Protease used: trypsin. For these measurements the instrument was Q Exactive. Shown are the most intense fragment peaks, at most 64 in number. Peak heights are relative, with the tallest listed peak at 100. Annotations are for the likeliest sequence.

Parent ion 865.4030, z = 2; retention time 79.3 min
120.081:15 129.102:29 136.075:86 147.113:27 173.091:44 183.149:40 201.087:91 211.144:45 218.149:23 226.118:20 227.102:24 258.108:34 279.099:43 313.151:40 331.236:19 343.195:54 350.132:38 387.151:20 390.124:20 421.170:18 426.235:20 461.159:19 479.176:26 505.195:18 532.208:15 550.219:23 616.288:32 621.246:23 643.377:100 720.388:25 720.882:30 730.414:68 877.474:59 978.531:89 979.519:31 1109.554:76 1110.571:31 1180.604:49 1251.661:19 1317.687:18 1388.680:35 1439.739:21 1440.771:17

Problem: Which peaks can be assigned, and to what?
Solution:
120.08 → immonium F
129.10 → y1-H2O
136.08 → immonium Y
147.11 → y1
173.09 → a2
201.09 → b2
218.15 → y2
258.11 → internal DAA
279.10 → internal YD
313.15 → internal PSQ
331.24 → y3
350.13 → internal YDA
421.17 → internal YDAA
426.24 → internal PSQI
461.16 → b4-H2O
479.18 → b4
532.21 → b5-H2O
550.22 → b5
621.25 → b6
643.38 → y6
730.41 → y7
877.47 → y8
978.53 → y9
1109.55 → y10
1180.60 → y11
1251.66 → y12

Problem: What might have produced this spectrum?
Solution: {"AEYDAAMTFSPSQIAK": "very high"}

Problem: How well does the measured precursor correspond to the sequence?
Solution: With a calculated m/z of 865.4087, the error comes to -6.6 ppm.

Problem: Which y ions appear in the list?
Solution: y1, y2, y3, y6, y7, y8, y9, y10, y11 and y12.

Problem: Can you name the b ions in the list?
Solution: b2, b4, b5 and b6.